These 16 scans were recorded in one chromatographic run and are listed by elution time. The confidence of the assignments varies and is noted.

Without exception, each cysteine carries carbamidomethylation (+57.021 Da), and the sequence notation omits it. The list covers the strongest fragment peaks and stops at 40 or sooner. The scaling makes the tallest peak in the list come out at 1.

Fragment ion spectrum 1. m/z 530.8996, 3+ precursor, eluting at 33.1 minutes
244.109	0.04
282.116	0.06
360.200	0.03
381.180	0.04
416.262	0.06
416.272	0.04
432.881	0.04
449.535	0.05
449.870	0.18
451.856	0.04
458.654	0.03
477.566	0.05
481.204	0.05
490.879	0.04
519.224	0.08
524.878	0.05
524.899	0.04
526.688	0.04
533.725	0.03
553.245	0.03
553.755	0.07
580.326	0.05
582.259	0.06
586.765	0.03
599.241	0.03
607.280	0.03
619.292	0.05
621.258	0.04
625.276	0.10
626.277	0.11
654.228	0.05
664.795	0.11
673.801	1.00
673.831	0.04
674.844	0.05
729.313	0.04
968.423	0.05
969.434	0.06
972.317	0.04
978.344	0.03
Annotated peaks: y3 416.262, y7 968.423, y8^2+ 553.245, y10^2+ 625.276, y11^2+ 673.801, y11^3+ 449.535, y11-H2O^2+ 664.795, y12-NH3^2+ 729.313, internal-PSGHCD 654.228, y11^3+ M+1 449.870, y7 M+1 969.434
First choice: DQPSGHCDNYQIR as its M+1 isotope
Estimated confidence: probable
Theoretical neutral mass: 1588.6689 Da; Share of listed intensity explained: 56%

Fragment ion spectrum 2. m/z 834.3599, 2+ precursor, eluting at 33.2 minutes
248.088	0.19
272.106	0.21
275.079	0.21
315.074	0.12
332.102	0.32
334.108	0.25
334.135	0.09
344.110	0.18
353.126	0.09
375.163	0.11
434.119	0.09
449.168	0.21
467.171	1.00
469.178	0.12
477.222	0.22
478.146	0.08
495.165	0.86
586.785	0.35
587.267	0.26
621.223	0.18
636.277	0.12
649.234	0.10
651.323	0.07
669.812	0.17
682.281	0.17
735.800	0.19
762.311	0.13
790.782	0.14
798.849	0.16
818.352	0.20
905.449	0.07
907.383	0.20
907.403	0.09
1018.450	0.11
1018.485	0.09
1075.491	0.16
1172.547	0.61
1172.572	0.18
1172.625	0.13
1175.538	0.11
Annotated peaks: y4 477.222, y7 818.352, y9 1018.450, y10 1075.491, y11 1172.547, b2 275.079, b3 332.102, b4 495.165, b6 649.234, b7 762.311, b3-NH3 315.074, b4-NH3 478.146, a4 467.171, internal-GYPG 375.163
First choice: NCGYPGISPEDCAAR as its M+1 isotope
Estimated confidence: confident
Theoretical neutral mass: 1665.6875 Da; Share of listed intensity explained: 51%; Taxon: Sus scrofa

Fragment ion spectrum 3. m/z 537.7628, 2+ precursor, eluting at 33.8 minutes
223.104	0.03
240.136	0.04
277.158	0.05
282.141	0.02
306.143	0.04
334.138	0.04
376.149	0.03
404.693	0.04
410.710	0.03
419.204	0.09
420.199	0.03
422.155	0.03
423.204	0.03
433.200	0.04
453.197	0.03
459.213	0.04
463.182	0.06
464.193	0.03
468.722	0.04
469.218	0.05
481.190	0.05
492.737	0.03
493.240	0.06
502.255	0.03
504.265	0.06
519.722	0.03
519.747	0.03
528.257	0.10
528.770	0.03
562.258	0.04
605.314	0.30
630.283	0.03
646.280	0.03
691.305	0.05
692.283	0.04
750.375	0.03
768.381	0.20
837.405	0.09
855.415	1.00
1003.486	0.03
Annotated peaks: y4 504.265, y5 605.314, y6 768.381, y7 855.415, b3 306.143, y6-H2O 750.375, y7-H2O 837.405, y7-H2O^2+ 419.204, y8-H2O^2+ 492.737, precursor-H2O^2+ 528.257, internal-SYTE 481.190, y8-H2O^2+ M+1 493.240
First choice: AFSYTEVEK as its M+1 isotope
Estimated confidence: confident
Theoretical neutral mass: 1072.5077 Da; Share of listed intensity explained: 68%; Taxon: Sus scrofa

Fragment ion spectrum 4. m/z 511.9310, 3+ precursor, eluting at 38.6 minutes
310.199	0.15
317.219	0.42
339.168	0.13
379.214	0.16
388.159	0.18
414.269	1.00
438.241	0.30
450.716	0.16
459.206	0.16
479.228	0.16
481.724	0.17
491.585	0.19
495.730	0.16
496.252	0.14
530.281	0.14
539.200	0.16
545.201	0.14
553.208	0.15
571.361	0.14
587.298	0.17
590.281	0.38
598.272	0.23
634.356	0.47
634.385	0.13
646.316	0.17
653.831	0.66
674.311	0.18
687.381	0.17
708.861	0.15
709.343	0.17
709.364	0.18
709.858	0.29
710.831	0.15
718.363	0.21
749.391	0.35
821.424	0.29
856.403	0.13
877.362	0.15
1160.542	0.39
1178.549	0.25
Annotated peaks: y3 317.219, y4 414.269, y6 634.356, y7 749.391, y11 1178.549, y12^2+ 653.831, b8^2+ 450.716, b9^2+ 479.228, y11-H2O 1160.542, y13-H2O^2+ 708.861, y13-NH3^2+ 709.343, internal-PTCAN[Deamidated] 545.201, y13-H2O^2+ M+1 709.364
First choice: VQKPTCAN[Deamidated]GYPAVK
Estimated confidence: confident
Theoretical neutral mass: 1532.7657 Da; Share of listed intensity explained: 48%; Taxon: Sus scrofa

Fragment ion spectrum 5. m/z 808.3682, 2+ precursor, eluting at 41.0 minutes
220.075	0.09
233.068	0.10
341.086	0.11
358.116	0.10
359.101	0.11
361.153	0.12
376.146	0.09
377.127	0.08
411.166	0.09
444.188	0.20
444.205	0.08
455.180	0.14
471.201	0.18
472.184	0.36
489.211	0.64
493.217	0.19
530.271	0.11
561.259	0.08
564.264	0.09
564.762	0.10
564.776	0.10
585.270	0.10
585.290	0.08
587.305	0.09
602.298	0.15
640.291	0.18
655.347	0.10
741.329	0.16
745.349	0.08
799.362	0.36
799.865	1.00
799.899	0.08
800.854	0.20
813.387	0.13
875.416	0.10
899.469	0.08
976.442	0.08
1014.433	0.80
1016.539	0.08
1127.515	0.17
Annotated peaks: y4 493.217, y5 640.291, y6 741.329, y9 1014.433, y10 1127.515, y10^2+ 564.264, b4 489.211, b5 602.298, b9 976.442, b3-H2O 358.116, b3-NH3 359.101, b4-H2O 471.201, b4-NH3 472.184, b5-NH3 585.270, precursor-H2O^2+ 799.362, precursor-NH3^2+ 799.865, internal-CSI 361.153, y10^2+ M+1 564.762
First choice: QCSIIN[Deamidated]SATFSACR
Estimated confidence: probable
Theoretical neutral mass: 1614.7130 Da; Share of listed intensity explained: 68%

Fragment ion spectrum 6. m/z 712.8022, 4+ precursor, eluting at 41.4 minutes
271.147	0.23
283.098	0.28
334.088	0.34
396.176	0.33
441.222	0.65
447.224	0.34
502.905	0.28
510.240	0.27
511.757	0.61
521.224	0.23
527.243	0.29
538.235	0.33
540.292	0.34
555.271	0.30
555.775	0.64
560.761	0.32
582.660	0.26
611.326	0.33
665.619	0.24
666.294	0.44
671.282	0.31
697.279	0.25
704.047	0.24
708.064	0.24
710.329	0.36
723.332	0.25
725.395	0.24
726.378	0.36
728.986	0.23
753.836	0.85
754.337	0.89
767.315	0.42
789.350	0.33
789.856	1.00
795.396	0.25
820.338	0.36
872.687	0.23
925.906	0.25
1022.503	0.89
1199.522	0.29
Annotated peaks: y3 441.222, y4 540.292, y5 611.326, y9 1022.503, y9^2+ 511.757, y10^2+ 555.271, y12^2+ 710.329, y13^2+ 753.836, y14^2+ 789.350, y17^2+ 925.906, b4 538.235, b5 666.294, b7-NH3 820.338, a4 510.240, y10^2+ M+1 555.775, y13^2+ M+1 754.337, y14^2+ M+1 789.856
First choice: LTYCQGNCGDTASM[Oxidation]YSPEANAVEHR as its M+1 isotope
Estimated confidence: likely
Could also be: LTYCQGN[Deamidated]CGDTASM[Oxidation]YSPEANAVEHR, unlikely
Taxon: Sus scrofa

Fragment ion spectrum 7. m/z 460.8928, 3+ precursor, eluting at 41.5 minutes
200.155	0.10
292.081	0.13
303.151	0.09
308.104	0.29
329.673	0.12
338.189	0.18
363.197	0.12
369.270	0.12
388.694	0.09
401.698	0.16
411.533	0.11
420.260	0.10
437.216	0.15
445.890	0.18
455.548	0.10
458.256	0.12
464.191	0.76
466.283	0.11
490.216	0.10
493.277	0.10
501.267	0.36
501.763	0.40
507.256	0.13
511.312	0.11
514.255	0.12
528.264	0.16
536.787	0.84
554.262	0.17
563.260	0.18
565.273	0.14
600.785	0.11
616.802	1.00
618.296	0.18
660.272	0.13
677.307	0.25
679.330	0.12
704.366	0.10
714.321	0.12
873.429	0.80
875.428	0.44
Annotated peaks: y3 464.191, y4 563.260, y5 677.307, y6^2+ 388.694, y7 873.429, y7^2+ 437.216, y8^2+ 501.267, y9^2+ 536.787, y10^2+ 616.802, b2 308.104, y5-NH3 660.272, y9-NH3^2+ 528.264, b4-NH3 490.216, b9-H2O^2+ 514.255
First choice: FCAKPVNVECR as its M+1 isotope
Estimated confidence: confident
Theoretical neutral mass: 1378.6486 Da; Share of listed intensity explained: 58%

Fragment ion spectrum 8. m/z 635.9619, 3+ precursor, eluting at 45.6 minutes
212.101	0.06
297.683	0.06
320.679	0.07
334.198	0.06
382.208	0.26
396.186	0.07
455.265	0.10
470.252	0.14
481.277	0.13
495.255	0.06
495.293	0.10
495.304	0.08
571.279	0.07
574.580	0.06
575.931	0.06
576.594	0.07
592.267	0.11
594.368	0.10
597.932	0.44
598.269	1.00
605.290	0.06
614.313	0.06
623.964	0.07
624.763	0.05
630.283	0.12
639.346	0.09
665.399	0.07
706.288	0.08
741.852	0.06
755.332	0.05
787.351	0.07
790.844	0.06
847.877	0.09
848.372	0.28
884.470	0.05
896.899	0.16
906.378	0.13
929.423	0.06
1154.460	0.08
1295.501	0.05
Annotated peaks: y3 470.252, y6^2+ 396.186, y7 906.378, y13^2+ 755.332, y14^2+ 790.844, y16^2+ 847.877, y17^3+ 597.932, b6 495.293, b7 594.368, b8 665.399, y17^3+ M+1 598.269, y16^2+ M+1 848.372
First choice: LPGGAVVASCSDM[Oxidation]SSHWK as its M+1 isotope
Estimated confidence: confident
Theoretical neutral mass: 1903.8557 Da; Share of listed intensity explained: 52%; Taxon: Sus scrofa

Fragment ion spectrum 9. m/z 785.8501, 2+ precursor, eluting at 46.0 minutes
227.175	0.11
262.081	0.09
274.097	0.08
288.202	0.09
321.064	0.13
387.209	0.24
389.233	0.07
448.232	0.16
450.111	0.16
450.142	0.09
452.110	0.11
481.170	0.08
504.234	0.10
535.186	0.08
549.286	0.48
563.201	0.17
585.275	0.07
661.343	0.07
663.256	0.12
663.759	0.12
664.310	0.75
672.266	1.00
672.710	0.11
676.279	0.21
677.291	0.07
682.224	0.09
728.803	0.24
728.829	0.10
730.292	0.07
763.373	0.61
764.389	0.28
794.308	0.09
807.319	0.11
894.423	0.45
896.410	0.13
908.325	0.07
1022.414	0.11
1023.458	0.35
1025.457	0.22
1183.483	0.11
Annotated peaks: y2 288.202, y3 448.232, y4 549.286, y5 664.310, y6 763.373, y7 894.423, y8 1023.458, y9 1183.483, y10^2+ 672.266, y11^2+ 728.803, b2 227.175, b3 387.209, b5 676.279, b6 807.319, y10-H2O^2+ 663.256, y10-NH3^2+ 663.759, internal-CCE 450.111
First choice: ILCCEMVDTCLR as its M+1 isotope
Estimated confidence: confident
Theoretical neutral mass: 1568.6819 Da; Share of listed intensity explained: 68%

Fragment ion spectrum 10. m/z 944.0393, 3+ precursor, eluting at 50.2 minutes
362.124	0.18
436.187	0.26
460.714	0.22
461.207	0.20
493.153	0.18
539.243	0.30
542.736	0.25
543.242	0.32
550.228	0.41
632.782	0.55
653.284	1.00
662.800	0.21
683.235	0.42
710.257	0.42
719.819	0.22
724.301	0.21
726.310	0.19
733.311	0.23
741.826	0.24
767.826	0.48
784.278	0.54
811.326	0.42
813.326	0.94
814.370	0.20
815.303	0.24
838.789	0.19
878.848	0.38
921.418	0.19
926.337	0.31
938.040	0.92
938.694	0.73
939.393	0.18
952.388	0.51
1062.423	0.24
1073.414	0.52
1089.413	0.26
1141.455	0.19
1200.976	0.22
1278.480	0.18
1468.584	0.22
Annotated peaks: y3 436.187, y4 550.228, y5 710.257, y7 926.337, y8 1073.414, b5 539.243, b6 653.284, b11^2+ 632.782, b13^2+ 733.311, b14^2+ 813.326, b15^2+ 878.848, b16^2+ 952.388, b9-H2O^2+ 460.714, b9-NH3^2+ 461.207, b10-NH3^2+ 542.736, b13-H2O^2+ 724.301, precursor-NH3^3+ 938.040, internal-SNCM 493.153, b10-NH3^2+ M+1 543.242
First choice: CHAAVNPSTYYSNCMFDTCNCEK as its M+1 isotope
Estimated confidence: probable
Theoretical neutral mass: 2828.0757 Da; Share of listed intensity explained: 58%

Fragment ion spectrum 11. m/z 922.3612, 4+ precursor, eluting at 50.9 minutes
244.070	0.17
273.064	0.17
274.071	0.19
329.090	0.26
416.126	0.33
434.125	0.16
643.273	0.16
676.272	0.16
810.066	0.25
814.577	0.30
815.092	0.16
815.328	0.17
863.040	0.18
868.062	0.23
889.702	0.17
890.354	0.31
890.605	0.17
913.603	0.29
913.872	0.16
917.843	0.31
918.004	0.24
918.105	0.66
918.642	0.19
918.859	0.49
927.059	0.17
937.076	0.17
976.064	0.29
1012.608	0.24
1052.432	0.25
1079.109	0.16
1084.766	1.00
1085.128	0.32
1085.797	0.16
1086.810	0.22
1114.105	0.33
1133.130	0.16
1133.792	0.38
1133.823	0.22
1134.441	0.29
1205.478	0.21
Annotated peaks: none made
First choice: none found

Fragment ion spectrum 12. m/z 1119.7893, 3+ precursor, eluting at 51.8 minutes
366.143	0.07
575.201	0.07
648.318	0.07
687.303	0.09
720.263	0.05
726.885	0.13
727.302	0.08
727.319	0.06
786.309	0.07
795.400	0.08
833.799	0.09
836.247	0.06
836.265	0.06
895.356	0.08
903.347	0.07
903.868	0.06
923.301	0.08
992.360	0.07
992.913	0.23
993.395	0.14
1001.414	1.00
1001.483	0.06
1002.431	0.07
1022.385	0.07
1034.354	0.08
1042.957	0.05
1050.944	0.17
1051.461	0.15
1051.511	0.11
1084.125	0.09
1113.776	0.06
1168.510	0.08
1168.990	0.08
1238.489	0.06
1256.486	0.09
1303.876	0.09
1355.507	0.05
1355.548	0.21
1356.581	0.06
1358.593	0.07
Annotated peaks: y6 648.318, y7 795.400, y16^2+ 903.347, y18^2+ 1001.414, y19^2+ 1050.944, b6 575.201, b8 836.265, b9 923.301, b10 1022.385, b12 1256.486, b13 1355.548, y18-NH3^2+ 992.913, precursor-NH3^3+ 1113.776
First choice: SDEGDATCSVSFVPVDGCTCSNDTFLDDTGK as its M+1 isotope
Estimated confidence: probable
Theoretical neutral mass: 3355.3439 Da; Share of listed intensity explained: 51%

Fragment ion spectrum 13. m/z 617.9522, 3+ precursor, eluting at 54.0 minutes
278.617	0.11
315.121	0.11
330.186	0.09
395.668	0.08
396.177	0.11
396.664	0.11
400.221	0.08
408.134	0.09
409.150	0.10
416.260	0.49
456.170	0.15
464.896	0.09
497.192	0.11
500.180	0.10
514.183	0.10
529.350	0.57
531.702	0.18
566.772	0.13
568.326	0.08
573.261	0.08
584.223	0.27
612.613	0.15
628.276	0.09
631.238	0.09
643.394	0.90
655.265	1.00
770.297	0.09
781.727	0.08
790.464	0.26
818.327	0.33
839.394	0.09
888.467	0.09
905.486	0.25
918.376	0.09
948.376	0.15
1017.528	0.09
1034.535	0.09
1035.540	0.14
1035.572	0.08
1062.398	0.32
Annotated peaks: y3 416.260, y4 529.350, y5 643.394, y6 790.464, y7 905.486, y8 1034.535, b4 456.170, b6 584.223, b7 655.265, b8 818.327, b10 1062.398, b10^2+ 531.702, y7-NH3 888.467
First choice: SAHCGAAYEDFNIQLR
Estimated confidence: confident
Theoretical neutral mass: 1850.8370 Da; Share of listed intensity explained: 64%

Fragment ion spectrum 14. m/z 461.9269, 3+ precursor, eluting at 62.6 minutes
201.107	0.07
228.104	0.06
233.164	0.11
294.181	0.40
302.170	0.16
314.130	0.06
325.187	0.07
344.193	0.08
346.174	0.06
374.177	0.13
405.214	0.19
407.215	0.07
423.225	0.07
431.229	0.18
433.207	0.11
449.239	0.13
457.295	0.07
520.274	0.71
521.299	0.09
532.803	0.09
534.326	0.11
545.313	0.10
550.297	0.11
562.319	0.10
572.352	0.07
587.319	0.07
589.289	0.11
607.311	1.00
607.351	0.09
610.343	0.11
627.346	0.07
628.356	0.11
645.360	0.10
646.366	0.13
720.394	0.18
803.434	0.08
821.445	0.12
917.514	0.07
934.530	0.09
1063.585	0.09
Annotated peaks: y2 294.181, y3 423.225, y4 520.274, y5 607.311, y6 720.394, y7 821.445, y8 934.530, b3 302.170, b4 449.239, b5 562.319, y3-H2O 405.214, y5-H2O 589.289, y7-H2O 803.434, y8-NH3 917.514, y9-H2O 1063.585, b4-H2O 431.229, b6-H2O 645.360, a5 534.326, b6-H2O M+1 646.366
First choice: TSIFLTLSPEFK as its M+1 isotope
Estimated confidence: confident
Theoretical neutral mass: 1381.7493 Da; Share of listed intensity explained: 69%

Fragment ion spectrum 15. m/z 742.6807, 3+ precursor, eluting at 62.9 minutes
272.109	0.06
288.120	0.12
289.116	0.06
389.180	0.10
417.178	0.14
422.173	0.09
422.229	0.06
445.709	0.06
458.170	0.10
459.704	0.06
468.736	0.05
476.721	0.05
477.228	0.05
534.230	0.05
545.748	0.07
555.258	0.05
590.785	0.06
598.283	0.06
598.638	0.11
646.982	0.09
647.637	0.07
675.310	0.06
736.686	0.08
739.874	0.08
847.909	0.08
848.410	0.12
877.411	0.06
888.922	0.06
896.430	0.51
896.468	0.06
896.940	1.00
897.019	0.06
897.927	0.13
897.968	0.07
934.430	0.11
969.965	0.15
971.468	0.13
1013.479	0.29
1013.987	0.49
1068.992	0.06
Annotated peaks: y3 422.173, y7 877.411, y8 934.430, y15^2+ 847.909, y16^2+ 896.430, y17^2+ 969.965, y17^3+ 646.982, y18^2+ 1013.479, b3 288.120, y19-H2O^2+ 1068.992, b4-H2O 417.178, precursor-H2O^3+ 736.686, y15^2+ M+1 848.410, y16^2+ M+1 896.940, y18^2+ M+1 1013.987
First choice: AESFPDTPLQALGQDVICDK and a sodium ion in place of a proton (+21.982 Da), position not fixed by the fragments
Estimated confidence: possible

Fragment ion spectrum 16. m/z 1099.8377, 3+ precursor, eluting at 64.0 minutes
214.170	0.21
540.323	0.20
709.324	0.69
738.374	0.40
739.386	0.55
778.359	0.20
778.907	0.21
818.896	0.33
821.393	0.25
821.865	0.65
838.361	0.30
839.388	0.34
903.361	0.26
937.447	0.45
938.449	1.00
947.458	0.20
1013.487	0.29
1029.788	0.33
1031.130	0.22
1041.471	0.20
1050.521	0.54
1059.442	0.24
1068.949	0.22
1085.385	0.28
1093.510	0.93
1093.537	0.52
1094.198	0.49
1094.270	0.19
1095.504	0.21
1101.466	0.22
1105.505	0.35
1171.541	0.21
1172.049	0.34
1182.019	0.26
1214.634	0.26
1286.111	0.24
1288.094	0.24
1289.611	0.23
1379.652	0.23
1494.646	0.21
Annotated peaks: y5 709.324, y6 838.361, y7 937.447, y8 1050.521, y12^2+ 738.374, y16-NH3^2+ 938.449
First choice: VLVDNYFCGAEDGLSCPQSIIVEYQQDR + a sodium ion in place of a proton (+21.982 Da) (site open)
Estimated confidence: possible

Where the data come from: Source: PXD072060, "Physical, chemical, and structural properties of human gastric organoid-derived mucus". Species listed for the study: Homo sapiens and Sus scrofa domesticus. The study tests whether human gastric organoids grown as monolayers at the air-liquid interface produce mucus (bioengineered gastric mucus) resembling native gastric mucus. Proteomics compares bioengineered mucus with native gastric mucus samples and a porcine gastric mucus/mucin sample. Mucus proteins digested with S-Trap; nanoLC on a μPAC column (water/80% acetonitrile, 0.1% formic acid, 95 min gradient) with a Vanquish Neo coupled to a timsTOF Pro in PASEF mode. Proteolytic enzyme: trypsin. Instrument used: Bruker Daltonics timsTOF series.